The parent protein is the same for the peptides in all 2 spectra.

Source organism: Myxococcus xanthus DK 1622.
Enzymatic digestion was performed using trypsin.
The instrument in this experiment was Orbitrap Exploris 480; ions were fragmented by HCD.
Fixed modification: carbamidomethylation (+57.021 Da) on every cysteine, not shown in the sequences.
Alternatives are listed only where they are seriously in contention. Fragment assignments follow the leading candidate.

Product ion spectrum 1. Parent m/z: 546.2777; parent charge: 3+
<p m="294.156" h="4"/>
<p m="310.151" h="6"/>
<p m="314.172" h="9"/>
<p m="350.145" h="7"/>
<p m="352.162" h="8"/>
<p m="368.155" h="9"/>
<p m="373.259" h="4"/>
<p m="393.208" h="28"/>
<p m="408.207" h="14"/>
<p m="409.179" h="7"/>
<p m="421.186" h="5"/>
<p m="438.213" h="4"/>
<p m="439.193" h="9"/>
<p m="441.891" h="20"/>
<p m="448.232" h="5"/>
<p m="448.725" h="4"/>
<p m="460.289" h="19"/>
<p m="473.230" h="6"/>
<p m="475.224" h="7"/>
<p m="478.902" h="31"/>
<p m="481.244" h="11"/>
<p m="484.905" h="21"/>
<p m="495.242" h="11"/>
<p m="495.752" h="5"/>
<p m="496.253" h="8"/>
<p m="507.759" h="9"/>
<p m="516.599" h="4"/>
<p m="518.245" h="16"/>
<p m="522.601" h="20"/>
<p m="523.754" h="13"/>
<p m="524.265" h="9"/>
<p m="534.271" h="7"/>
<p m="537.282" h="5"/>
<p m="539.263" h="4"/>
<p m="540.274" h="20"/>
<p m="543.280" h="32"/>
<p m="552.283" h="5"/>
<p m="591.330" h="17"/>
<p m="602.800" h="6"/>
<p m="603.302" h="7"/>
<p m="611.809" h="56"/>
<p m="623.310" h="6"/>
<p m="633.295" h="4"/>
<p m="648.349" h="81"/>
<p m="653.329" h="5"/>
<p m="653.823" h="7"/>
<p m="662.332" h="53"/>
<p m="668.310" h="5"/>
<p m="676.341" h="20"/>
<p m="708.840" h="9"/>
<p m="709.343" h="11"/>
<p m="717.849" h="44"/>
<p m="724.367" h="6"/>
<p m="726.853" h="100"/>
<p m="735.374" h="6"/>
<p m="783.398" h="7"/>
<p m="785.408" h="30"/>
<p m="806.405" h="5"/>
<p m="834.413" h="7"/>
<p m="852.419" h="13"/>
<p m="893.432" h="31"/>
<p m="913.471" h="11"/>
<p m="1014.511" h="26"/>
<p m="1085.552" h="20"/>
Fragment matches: 373.26 -> y3 +VVR, 460.29 -> y4 +S, 591.33 -> y5 +M, 648.35 -> y6 +G, 785.41 -> y7 +H, 393.21 -> y7(2+), 913.47 -> y8 +Q, 1014.51 -> y9 +T, 507.76 -> y9(2+), 1085.55 -> y10 +A, 543.28 -> y10(2+), 611.81 -> y11(2+) +H, 662.33 -> y12(2+) +T, 441.89 -> y12(3+), 726.85 -> y13(2+) +E, 484.91 -> y13(3+), 783.40 -> y14(2+) +I, 522.60 -> y14(3+), 314.17 -> b3 +AIE, 552.28 -> b5 +TH, 623.31 -> b6 +A, 724.37 -> b7 +T, 852.42 -> b8 +Q, 495.24 -> b9(2+) +H, 523.75 -> b10(2+) +G, 448.23 -> y8-H2O(2+), 448.73 -> y8-NH3(2+), 602.80 -> y11-H2O(2+), 603.30 -> y11-NH3(2+), 653.33 -> y12-H2O(2+), 653.82 -> y12-NH3(2+), 717.85 -> y13-H2O(2+), 534.27 -> b5-H2O, 834.41 -> b8-H2O, 540.27 -> precursor-H2O(3+), 310.15 -> THA internal, 350.15 -> ETH-H2O internal, 368.16 -> ETH internal, 438.21 -> HATQ internal, 439.19 -> ETHA internal, 481.24 -> IETH internal
Possible peptides:
  AIETHATQHGMSVVR (confidence 99%)

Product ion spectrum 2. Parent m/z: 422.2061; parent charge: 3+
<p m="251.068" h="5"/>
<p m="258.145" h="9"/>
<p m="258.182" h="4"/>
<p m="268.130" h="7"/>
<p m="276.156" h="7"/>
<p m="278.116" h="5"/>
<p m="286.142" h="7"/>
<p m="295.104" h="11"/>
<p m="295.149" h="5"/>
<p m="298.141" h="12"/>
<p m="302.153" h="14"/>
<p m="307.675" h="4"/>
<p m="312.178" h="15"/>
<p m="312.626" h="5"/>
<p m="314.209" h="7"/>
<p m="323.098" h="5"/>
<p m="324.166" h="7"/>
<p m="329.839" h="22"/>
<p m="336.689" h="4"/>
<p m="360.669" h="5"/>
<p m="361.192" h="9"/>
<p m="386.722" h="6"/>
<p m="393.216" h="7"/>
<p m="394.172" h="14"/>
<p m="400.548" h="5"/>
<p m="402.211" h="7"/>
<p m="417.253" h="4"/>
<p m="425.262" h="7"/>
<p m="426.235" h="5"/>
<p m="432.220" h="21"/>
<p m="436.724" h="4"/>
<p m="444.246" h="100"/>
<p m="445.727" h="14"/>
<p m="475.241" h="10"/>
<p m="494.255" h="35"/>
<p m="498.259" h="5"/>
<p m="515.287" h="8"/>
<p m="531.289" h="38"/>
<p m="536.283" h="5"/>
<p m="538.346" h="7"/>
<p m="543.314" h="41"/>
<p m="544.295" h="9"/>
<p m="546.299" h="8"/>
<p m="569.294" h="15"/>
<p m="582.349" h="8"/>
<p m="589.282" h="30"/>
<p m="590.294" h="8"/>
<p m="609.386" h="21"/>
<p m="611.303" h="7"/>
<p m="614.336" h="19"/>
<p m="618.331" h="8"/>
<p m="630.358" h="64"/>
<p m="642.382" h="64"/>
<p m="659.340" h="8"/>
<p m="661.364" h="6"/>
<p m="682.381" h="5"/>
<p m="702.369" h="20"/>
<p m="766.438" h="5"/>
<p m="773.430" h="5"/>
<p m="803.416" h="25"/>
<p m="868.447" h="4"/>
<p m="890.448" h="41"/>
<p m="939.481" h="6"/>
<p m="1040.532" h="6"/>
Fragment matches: 312.18 -> y2 +HR, 475.24 -> y3 +Y, 589.28 -> y4 +N, 295.15 -> y4(2+), 702.37 -> y5 +L, 803.42 -> y6 +T, 402.21 -> y6(2+), 890.45 -> y7 +S, 445.73 -> y7(2+), 494.26 -> y8(2+) +P, 329.84 -> y8(3+), 278.12 -> b3 +GGY, 436.72 -> y7-H2O(2+), 268.13 -> PST-H2O internal, 286.14 -> PST internal
Possible peptides:
  GGYPSTLNYHR (confidence 99%)
Likely interfering peptide: AMVVPAEK, 2+, precursor 422.73. Ions: 276.16 -> y2, 302.15 -> b3, 444.25 -> y4, 543.31 -> y5, 642.38 -> y6

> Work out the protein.
Methionine aminopeptidase (map, Q1CWM6).

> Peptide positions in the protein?
GGYPSTLNYHR (135-145), AIETHATQHGMSVVR (232-246).

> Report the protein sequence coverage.
26 of 331 residues; coverage 8%.